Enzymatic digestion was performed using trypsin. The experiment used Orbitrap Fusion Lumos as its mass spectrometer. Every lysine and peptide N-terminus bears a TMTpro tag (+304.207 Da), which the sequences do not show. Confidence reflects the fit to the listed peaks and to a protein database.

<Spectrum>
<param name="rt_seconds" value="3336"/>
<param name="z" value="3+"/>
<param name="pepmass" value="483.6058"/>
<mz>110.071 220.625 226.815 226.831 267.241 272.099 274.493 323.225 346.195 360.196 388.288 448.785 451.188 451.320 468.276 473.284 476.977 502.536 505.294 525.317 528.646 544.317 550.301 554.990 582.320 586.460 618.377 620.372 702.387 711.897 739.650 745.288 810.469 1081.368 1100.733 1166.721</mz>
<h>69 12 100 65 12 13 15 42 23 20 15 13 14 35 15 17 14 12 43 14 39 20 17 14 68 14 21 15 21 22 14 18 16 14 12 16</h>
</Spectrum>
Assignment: AELESAALNAR
Certainty: firm
Could also be: none in contention
PTMs: only the fixed ones | Chemical formula: C55[13C]7H106N16[15N]2O21 | Mass error: +0.0 ppm | Bond coverage: 6 of 10 | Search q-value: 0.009 | Neutral mass: 1447.796 Da | Stretches of unproven order: A1-E2, S5-A6, N9-R11
Fragment assignments: y3 360.196, y4 473.284, y5 544.317, y7 702.387, b2 505.294, b3 618.377